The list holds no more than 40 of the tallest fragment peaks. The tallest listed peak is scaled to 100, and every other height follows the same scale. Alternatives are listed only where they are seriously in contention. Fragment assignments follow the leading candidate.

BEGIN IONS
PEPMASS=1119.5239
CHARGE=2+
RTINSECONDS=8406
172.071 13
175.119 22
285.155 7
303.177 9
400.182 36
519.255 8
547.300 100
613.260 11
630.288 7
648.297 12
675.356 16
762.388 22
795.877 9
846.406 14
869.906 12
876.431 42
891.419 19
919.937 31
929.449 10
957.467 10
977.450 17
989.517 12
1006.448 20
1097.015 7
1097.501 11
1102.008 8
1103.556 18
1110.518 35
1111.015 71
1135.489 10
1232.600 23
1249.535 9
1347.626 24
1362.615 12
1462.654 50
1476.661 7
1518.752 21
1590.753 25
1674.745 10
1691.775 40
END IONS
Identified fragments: 172.071 [b2], 175.119 [y1], 285.155 [b3], 303.177 [y2], 400.182 [b4], 547.300 [y4], 630.288 [b6-H2O], 648.297 [b6], 675.356 [y5], 762.388 [y6], 795.877 [y13 2+], 846.406 [y14 2+], 876.431 [y7], 891.419 [b8], 919.937 [y15 2+], 977.450 [y16 2+], 989.517 [y8], 1006.448 [b9], 1103.556 [y9], 1110.518 [precursor-H2O 2+], 1111.015 [precursor-NH3 2+], 1135.489 [b10], 1232.600 [y10], 1249.535 [b11], 1347.626 [y11], 1362.615 [b12], 1462.654 [y12], 1476.661 [b13], 1590.753 [y13]
Likeliest peptide: [+57.0215]-GGLDFTKDDENINSQPFQR [favoured, 70%]
Measured neutral mass: 2237.033 Da

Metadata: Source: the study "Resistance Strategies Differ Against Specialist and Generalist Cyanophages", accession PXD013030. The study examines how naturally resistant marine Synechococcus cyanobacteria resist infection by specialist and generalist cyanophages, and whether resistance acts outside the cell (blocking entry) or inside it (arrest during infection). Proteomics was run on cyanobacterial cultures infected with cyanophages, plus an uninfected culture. Conditions of this sample: organism: Synechococcus; treatment: cyanophage infection. The digest was prepared with trypsin. The measurements used Q Exactive as the mass spectrometer and HCD for fragmentation.